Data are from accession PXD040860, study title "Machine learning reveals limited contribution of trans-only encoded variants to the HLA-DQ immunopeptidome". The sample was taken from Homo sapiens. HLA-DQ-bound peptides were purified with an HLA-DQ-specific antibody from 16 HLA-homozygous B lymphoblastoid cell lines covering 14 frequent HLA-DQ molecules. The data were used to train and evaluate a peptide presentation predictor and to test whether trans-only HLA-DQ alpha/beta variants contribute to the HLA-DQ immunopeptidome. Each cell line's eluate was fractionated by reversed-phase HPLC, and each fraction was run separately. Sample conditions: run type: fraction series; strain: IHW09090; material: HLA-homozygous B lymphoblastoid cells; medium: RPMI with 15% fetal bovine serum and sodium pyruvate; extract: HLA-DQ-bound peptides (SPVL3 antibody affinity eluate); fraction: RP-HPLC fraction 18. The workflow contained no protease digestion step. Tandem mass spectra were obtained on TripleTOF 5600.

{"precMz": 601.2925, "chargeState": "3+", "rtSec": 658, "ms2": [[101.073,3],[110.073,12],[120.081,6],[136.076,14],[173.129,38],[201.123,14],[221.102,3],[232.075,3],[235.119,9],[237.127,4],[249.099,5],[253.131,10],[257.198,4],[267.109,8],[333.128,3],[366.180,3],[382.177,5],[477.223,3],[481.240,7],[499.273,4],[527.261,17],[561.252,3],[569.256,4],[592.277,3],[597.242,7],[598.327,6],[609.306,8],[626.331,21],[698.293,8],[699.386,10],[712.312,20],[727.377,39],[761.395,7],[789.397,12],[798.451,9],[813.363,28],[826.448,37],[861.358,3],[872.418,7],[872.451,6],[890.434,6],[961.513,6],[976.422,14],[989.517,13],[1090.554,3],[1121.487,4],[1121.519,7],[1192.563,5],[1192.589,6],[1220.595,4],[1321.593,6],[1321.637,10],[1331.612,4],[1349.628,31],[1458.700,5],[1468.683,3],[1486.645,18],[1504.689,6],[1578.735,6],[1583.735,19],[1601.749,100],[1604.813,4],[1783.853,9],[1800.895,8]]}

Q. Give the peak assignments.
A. {"imm. Q": 101.073, "imm. H": 110.073, "imm. Y": 136.076, "a2+": 173.129, "b2+": 201.123, "CQ internal": 232.075, "y2-H2O+": 235.119, "EH-H2O internal": 249.099, "y2+": 253.131, "EH internal": 267.109, "VEH internal": 366.180, "y3+": 382.177, "y4+": 481.240, "PRSGE internal": 527.261, "y5-NH3+": 592.277, "b6+": 598.327, "y5+": 609.306, "PRSGEV internal": 626.331, "a7+": 699.386, "y6+": 712.312, "b7+": 727.377, "a8+": 798.451, "y7+": 813.363, "b8+": 826.448, "a9+": 961.513, "y8+": 976.422, "b9+": 989.517, "b10+": 1090.554, "b12+": 1321.637, "y13+": 1504.689, "y14-H2O+": 1583.735, "y14+": 1601.749}

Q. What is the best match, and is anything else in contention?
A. TVPRSGEVYTCQVEHP
Assignment confidence: 0.99

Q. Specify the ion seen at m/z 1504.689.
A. You are looking at y13+ at m/z 1504.689, which corresponds to the last 13 residues (RSGEVYTCQVEHP), charge 1+.